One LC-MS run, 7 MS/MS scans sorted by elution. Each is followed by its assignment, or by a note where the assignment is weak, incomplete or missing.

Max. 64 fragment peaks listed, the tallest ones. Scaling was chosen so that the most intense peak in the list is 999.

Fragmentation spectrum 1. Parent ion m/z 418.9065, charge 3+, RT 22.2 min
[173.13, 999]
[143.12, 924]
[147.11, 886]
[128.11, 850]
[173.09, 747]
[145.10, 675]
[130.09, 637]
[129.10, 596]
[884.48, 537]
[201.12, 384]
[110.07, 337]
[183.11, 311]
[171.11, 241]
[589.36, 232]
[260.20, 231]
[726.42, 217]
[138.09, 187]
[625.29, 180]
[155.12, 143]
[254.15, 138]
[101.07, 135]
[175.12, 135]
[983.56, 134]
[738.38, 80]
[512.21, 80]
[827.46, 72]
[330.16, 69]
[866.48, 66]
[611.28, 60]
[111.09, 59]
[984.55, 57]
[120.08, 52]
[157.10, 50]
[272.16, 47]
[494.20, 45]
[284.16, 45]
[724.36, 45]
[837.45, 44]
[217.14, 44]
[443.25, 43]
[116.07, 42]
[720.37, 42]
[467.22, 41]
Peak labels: 173.13 -> a2, 143.12 -> AV-CO internal, 147.11 -> y1, 173.09 -> TA internal, 145.10 -> TA-CO internal, 130.09 -> y1-NH3, 129.10 -> y1-H2O, 884.48 -> y8, 201.12 -> b2, 110.07 -> imm H, 183.11 -> b2-H2O, 171.11 -> AV internal, 589.36 -> y5, 260.20 -> y2, 726.42 -> y6, 254.15 -> b3-H2O, 983.56 -> y9, 827.46 -> y7, 330.16 -> SEL internal, 866.48 -> y8-H2O, 157.10 -> VG internal, 272.16 -> b3, 443.25 -> SELL internal
Plausible peptides: {"VTAVGTHSELLK": "99%"}
Modifications: none | Calculated mass: 1253.6980 Da | Share of listed intensity explained: 78% | Bonds covered: 8 of 11 | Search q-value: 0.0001

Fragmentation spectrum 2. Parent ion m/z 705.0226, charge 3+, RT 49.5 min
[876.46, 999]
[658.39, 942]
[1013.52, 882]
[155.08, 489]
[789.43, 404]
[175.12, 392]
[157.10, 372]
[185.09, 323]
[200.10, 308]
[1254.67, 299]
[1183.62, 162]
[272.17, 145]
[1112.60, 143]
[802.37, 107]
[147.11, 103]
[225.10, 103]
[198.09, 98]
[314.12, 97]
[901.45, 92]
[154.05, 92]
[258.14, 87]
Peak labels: 876.46 -> y8, 658.39 -> y6, 1013.52 -> y9, 789.43 -> y7, 175.12 -> y1, 157.10 -> PS-CO internal, 185.09 -> PS internal, 200.10 -> b3, 1254.67 -> y12, 1183.62 -> y11, 1112.60 -> y10, 225.10 -> HS internal
Plausible peptides: {"GAAPSM[+15.9949]GSAIAAVHSMPTSVVR": "90%"}
Modifications: oxidation on M6 | Calculated mass: 2112.0456 Da | Share of listed intensity explained: 80% | Bonds covered: 9 of 21 | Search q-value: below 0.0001

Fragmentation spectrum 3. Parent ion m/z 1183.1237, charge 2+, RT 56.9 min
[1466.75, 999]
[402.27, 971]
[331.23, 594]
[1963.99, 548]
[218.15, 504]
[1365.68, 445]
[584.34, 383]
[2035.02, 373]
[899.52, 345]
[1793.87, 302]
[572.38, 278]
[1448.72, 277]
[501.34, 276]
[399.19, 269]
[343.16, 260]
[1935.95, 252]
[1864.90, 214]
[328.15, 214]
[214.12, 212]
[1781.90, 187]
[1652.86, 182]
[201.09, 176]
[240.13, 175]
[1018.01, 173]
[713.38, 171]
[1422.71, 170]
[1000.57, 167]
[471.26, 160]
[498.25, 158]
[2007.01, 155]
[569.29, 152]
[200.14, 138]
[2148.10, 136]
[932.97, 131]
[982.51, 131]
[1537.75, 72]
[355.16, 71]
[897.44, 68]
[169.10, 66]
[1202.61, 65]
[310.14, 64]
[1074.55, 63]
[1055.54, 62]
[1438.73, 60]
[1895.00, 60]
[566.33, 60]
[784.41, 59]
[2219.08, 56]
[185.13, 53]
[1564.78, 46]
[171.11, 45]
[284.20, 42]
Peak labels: 1466.75 -> b13, 402.27 -> y4, 331.23 -> y3, 1963.99 -> b18, 218.15 -> y2, 1365.68 -> b12, 584.34 -> b6, 2035.02 -> b19, 899.52 -> y9, 1793.87 -> b16, 572.38 -> y6, 1448.72 -> b13-H2O, 501.34 -> y5, 399.19 -> PTEA internal, 343.16 -> b4, 1864.90 -> b17, 328.15 -> PTE internal, 214.12 -> b3, 1781.90 -> y16, 1652.86 -> y15, 201.09 -> AE internal, 1018.01 -> b19++, 713.38 -> b7, 1000.57 -> y10, 471.26 -> b5, 498.25 -> PTEAV internal, 2007.01 -> a19, 569.29 -> PTEAVA internal, 200.14 -> y2-H2O, 2148.10 -> b20, 932.97 -> b17++, 982.51 -> b18++, 897.44 -> b16++, 1202.61 -> b11, 310.14 -> PTE-H2O internal, 1074.55 -> b20++, 1055.54 -> b10, 1438.73 -> a13, 1895.00 -> y17, 566.33 -> b6-H2O, 784.41 -> b8, 185.13 -> AL internal, 1564.78 -> y14-NH3, 171.11 -> AV internal, 284.20 -> VAL internal
Plausible peptides: {"AAAEKIEADRFYTPTEAVALAK": "99%"}
Modifications: none | Calculated mass: 2364.2325 Da | Share of listed intensity explained: 92% | Bonds covered: 15 of 21 | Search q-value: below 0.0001

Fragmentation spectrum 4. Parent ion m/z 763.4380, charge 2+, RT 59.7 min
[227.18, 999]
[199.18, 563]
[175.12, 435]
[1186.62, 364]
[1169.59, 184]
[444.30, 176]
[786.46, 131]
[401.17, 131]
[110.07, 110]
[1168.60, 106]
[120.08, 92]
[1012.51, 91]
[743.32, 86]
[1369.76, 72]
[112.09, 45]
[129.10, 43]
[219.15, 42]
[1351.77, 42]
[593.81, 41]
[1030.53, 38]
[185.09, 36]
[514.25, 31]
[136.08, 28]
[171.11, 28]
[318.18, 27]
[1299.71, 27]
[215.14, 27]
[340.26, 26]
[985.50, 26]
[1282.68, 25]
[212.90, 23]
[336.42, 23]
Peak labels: 227.18 -> b2, 199.18 -> a2, 175.12 -> y1, 1186.62 -> y10, 1169.59 -> y10-NH3, 444.30 -> y3, 786.46 -> y6, 401.17 -> PSTD internal, 1168.60 -> y10-H2O, 112.09 -> imm R-NH3, 1351.77 -> b12, 593.81 -> y10++, 185.09 -> PS internal, 514.25 -> PSTDL internal, 1299.71 -> y11, 340.26 -> b3, 985.50 -> y8-NH3, 1282.68 -> y11-NH3
Plausible peptides: {"ILLPSTDLNDIRR": "90%"}
Modifications: none | Calculated mass: 1524.8624 Da | Share of listed intensity explained: 82% | Bonds covered: 5 of 12 | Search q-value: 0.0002

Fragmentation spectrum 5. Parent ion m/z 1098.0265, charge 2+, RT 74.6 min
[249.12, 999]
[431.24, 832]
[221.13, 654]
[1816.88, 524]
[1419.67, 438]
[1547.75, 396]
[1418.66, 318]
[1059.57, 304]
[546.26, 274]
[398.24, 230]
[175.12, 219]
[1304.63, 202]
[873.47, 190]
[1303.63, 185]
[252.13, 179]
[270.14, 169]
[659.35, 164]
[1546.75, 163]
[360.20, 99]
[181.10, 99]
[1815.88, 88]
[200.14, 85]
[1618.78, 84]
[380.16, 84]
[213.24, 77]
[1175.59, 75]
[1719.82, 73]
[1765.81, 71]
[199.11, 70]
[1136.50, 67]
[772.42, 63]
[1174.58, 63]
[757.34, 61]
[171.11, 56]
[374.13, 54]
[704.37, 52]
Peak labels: 249.12 -> b2, 431.24 -> y4, 221.13 -> a2, 1419.67 -> y12 13C, 1418.66 -> y12, 1059.57 -> y9, 546.26 -> y5, 398.24 -> PTAK internal, 175.12 -> y1, 1304.63 -> y11 13C, 873.47 -> y8, 1303.63 -> y11, 252.13 -> PTA-H2O internal, 270.14 -> PTA internal, 659.35 -> y6, 1546.75 -> y13, 360.20 -> y3, 181.10 -> PT-H2O internal, 1815.88 -> y16, 200.14 -> AK internal, 380.16 -> b3, 1175.59 -> y10 13C, 199.11 -> PT internal, 1136.50 -> b10, 1174.58 -> y10, 171.11 -> PT-CO internal
Plausible peptides: {"TFMPTAKDEDWTLIDAGQR": "99%"}
Modifications: none | Calculated mass: 2194.0365 Da | Share of listed intensity explained: 81% | Bonds covered: 13 of 18 | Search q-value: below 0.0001

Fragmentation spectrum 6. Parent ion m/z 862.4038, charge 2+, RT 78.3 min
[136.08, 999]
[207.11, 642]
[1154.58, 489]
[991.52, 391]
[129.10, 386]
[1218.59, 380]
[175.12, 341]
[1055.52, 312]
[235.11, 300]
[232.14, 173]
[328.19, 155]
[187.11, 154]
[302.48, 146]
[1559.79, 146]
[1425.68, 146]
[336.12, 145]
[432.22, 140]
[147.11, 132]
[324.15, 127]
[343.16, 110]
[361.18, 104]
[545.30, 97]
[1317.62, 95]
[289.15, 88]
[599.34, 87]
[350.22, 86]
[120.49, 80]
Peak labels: 136.08 -> imm Y, 207.11 -> a2, 1154.58 -> y10-CH4SO, 991.52 -> y9-CH4SO, 1218.59 -> y10, 175.12 -> y1, 1055.52 -> y9, 235.11 -> b2, 232.14 -> y2, 336.12 -> YGD internal, 432.22 -> y4, 361.18 -> y3, 545.30 -> y5
Plausible peptides: {"AYGDVYSYM[+15.9949]LLAEGR": "99%"}
Modifications: oxidation on M9 | Calculated mass: 1722.7923 Da | Share of listed intensity explained: 70% | Bonds covered: 8 of 14 | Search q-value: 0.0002

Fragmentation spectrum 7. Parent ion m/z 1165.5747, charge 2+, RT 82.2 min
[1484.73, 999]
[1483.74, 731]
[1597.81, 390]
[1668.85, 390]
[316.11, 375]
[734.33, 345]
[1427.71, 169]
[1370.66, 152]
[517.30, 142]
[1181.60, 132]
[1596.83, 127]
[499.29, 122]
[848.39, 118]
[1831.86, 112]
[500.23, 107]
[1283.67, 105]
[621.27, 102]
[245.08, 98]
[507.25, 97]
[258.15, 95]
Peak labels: 1483.74 -> y14, 316.11 -> ADE internal, 734.33 -> b7, 517.30 -> y4, 1181.60 -> y10, 1596.83 -> y15, 499.29 -> y4-H2O, 500.23 -> b5, 507.25 -> ETYL internal, 258.15 -> y2-H2O
Plausible peptides: {"LADEAYALGGSTSAETYLQIEK": "60%"}

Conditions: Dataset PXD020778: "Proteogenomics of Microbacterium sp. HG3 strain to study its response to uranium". Species: Microbacterium sp. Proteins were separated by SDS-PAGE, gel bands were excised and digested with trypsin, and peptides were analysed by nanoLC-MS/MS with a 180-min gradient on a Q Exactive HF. Conditions of this sample: strain: HG3. Digestion protease: trypsin. The spectra were recorded on Q Exactive HF.